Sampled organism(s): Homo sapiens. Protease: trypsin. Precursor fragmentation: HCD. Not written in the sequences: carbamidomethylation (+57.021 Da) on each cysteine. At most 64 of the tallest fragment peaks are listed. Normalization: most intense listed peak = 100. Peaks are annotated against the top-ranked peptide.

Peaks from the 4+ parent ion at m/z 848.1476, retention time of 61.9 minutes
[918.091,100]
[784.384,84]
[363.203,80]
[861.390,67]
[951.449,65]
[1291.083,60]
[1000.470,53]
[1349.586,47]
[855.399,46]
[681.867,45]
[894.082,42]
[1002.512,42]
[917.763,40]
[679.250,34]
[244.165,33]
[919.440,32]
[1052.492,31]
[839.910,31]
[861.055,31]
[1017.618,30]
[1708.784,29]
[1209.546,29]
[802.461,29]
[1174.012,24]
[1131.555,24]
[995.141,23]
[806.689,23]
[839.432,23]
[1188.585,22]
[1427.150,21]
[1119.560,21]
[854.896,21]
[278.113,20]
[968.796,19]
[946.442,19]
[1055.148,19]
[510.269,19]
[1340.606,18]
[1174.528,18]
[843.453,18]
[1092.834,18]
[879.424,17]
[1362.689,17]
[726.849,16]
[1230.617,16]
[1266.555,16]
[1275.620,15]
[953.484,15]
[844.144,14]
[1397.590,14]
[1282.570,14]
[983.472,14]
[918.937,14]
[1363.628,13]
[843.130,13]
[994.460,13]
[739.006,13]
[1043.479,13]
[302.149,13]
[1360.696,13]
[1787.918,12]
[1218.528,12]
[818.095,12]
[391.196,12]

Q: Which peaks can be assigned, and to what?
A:
- y7, 879.424
- y10 +EEE, 1266.555
- y11 +M, 1397.590
- y14 +PTL, 1708.784
- y14++, 854.896
- y15++ +K, 918.937
- y16++ +E, 983.472
- y19++ +DEH, 1174.012
- y20++ +A, 1209.546
- y20+++, 806.689
- y21++ +Y, 1291.083
- y21+++, 861.055
- y22++ +V, 1340.606
- y22+++, 894.082
- y23+++ +A, 917.763
- y24+++ +T, 951.449
- y25+++ +F, 1000.470
- y28+++ +GGY, 1092.834
- b4, 391.196
- b25++, 1427.150
- y17-NH3++, 1043.479
- y21-NH3++, 1282.570
- a4, 363.203
- GGY internal, 278.113
- y21+++ isotope, 861.390
- y23+++ isotope, 918.091

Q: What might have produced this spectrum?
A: LGGYFTAVYADEHEKPTLMEEEERGNFEK
Estimated confidence: 99%

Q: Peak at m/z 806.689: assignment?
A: m/z 806.689 is y20+++: the last 20 residues (ADEHEKPTLMEEEERGNFEK), charge 3+.

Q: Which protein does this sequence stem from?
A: Zinc finger protein 462 (ZNF462, Q96JM2), residues 1803 to 1831.

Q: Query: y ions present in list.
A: y7, y10, y11, y14, y15, y16, y19, y20, y21, y22, y23, y24, y25 and y28.

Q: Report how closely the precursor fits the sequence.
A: The theoretical value, m/z 848.1462, yields a relative error of +1.6 ppm.